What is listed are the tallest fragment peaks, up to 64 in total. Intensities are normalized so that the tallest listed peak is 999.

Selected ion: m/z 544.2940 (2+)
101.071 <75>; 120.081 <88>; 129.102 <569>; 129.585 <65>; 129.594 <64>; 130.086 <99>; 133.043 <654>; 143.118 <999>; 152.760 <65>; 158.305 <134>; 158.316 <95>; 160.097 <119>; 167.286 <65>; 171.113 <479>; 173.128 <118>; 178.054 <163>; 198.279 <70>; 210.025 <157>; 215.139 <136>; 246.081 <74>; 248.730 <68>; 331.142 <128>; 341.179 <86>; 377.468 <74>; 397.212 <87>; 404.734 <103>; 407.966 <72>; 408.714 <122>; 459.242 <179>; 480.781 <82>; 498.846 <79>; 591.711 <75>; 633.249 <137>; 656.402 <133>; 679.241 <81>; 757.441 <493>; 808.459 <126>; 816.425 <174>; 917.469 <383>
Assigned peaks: 656.402: y6; 757.441: y7; 917.469: y8; 459.242: y8²⁺; 171.113: b2; 331.142: b3; 129.102: y1-H2O; 130.086: y1-NH3; 143.118: a2; 215.139: internal TL; 133.043: immonium C(cam)
Peptide call: GLC(+57.02)TLPGLEK
Chance of being right: 0.90
Modifications: carbamidomethylation on C3; Molecular formula: C47H82N12O15S; Theoretical neutral mass: 1086.5743 Da; Intensity explained: 61%; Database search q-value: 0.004; Neutral mass: 1086.573 Da

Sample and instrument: Species of origin: Escherichia coli. Recorded for this sample: strain: chi1488 (minicell-producing); material: minicells (cell poles); extract: anti-GFP pull-down of MS2-GFP-bound RNA, on-bead tryptic digest. enzyme=trypsin. Run on Q Exactive Plus. The peak lists were processed by MaxQuant, which moves fragments of known charge to their 1+ m/z.